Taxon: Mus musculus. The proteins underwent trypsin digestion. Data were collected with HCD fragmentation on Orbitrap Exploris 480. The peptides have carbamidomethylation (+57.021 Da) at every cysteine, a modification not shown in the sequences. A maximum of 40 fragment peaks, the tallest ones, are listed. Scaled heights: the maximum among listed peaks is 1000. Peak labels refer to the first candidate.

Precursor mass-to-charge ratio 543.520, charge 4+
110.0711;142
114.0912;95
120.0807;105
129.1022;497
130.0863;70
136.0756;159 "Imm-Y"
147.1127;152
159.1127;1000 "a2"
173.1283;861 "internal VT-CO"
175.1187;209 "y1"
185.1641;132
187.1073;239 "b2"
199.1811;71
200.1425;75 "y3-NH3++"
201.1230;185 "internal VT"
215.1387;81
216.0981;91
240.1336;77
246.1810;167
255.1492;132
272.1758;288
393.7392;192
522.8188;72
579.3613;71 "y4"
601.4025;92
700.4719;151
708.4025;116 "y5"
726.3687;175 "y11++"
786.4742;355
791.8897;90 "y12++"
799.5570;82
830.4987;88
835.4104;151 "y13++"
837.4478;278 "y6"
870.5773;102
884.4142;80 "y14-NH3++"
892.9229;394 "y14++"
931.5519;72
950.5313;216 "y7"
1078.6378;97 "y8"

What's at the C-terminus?
The residue is arginine (R).

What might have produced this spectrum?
{"SVTVDSMDEEKIEEYLKR": 0.99}

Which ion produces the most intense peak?
The peak at m/z 159.1127 is a2: the first 2 residues (SV), charge 1+, minus CO.

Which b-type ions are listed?
b2.

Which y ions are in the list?
y1, y4, y5, y6, y7, y8, y11, y12, y13 and y14.